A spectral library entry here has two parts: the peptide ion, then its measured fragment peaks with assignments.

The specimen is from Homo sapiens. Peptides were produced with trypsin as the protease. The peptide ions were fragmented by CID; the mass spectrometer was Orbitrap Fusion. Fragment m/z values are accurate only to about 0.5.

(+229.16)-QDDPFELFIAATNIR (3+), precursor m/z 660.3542
376.12   0.33
402.32   0.20 <y3>
458.88   0.11
481.31   0.10
487.29   0.15
503.39   0.25 <y4>
528.01   0.18
536.33   0.85
537.71   0.62 <b7^2>
556.18   0.11
571.22   0.33
572.05   0.15
574.19   0.31 <y5 or y10^2>
575.36   0.11
577.75   0.14
580.41   0.15
597.75   0.11
611.18   0.30 <b8^2>
611.99   0.12
618.40   0.10
621.80   0.09
622.80   0.20
623.85   0.15
627.87   0.92
630.44   0.09
633.06   0.10
634.11   0.08
635.32   0.40
636.47   0.20
638.02   0.15
642.07   0.28
643.18   0.12
644.15   0.16
645.26   0.35 <y6>
646.66   0.14
648.00   0.31 <y11^2>
649.43   0.27
650.91   0.16
651.63   0.12
652.85   0.08
667.89   0.32 <b9^2>
672.59   1.00
677.43   0.10
692.29   0.08
693.50   0.09
703.46   0.64 <b10^2>
706.31   0.25
707.30   0.09
717.13   0.08
722.11   0.88
725.70   0.08
739.00   0.34 <b11^2>
740.28   0.15
756.11   0.14
758.24   0.12 <y7>
767.24   0.09
780.38   0.12
789.54   0.27 <b12^2>
801.85   0.09
802.88   0.15
837.19   0.08 <b13-H2O^2>
902.67   0.09
961.26   0.10 <b6>
1074.55   0.11 <b7>
Estimated probability: 99%

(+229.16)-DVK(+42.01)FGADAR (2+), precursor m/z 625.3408
229.16   0.03 <y2-NH3>
230.27   0.04
246.22   0.49 <y2>
248.25   0.04
331.17   0.03
345.28   0.08 <b1>
376.19   0.03
409.62   0.03
411.09   0.04
416.24   0.03 <a2>
430.86   0.03
444.22   0.06 <b2>
477.16   0.04
486.17   0.04
489.22   0.02 <y5>
495.96   0.17
500.12   0.05
504.20   0.05
506.21   0.03
510.28   0.04
512.21   0.02
528.16   0.10
535.23   0.03
536.36   0.04
543.07   0.03
547.75   0.31
564.24   0.02
571.24   0.02
572.12   0.02
576.08   0.03
579.29   0.03
581.55   0.04
582.26   0.02
589.08   0.05
590.19   0.10
592.25   0.04
593.34   0.10
594.26   0.03
595.18   0.03
596.10   0.02
598.37   0.05
602.38   0.03
604.12   0.24
606.19   0.14
607.21   0.40
608.48   0.35
612.72   0.07
614.17   0.16 <b3>
616.34   0.17 <prec-H2O^2>
619.30   0.03 <y6-NH3>
636.23   0.03 <y6>
684.61   0.02
704.06   0.03
743.18   0.03
761.48   0.08 <b4>
806.28   0.05 <y7>
818.37   0.03 <b5>
861.33   0.03
889.35   0.04 <b6>
905.38   0.07 <y8>
1004.54   1.00 <b7>
1075.54   0.04 <b8>
1092.51   0.06
1093.53   0.04
Estimated probability: 99%

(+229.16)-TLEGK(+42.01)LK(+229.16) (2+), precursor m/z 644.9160
230.19   0.14
331.26   0.10 <b1>
343.14   0.04
376.25   0.25 <y1>
437.08   0.05
444.27   0.10 <b2>
469.93   0.05
489.34   0.20 <y2>
503.50   0.05
529.45   0.04
531.38   0.18
532.41   0.10
537.74   0.04
543.29   0.06
545.50   0.07 <a3>
551.57   0.05
566.28   0.13
567.55   0.04
573.37   0.39 <b3>
585.45   0.05
589.98   0.05
596.25   0.06
606.27   0.04
611.31   0.05
612.24   0.11 <b4-H2O>
613.17   0.14
615.19   0.06
618.20   0.07
621.72   0.06
623.59   1.00
625.00   0.05
627.48   0.11
628.54   0.08
630.20   0.13 <b4>
631.77   0.05
633.03   0.04
633.80   0.11
635.02   0.09
635.94   0.58 <prec-H2O^2>
657.97   0.04
659.13   0.13
663.41   0.08
701.23   0.04
707.84   0.04
716.44   0.38 <y4>
717.59   0.04 <y4 13C>
755.66   0.04
757.30   0.17
758.31   0.09
770.50   0.04
800.39   0.17 <b5>
827.42   0.08 <y5-H2O>
845.36   0.16 <y5>
852.42   0.06
913.56   0.15 <b6>
931.27   0.06
946.43   0.04
958.53   0.16 <y6>
1059.77   0.10
1130.61   0.10
1131.52   0.25
1132.58   0.10
1133.70   0.20
1134.63   0.18
Estimated probability: 99%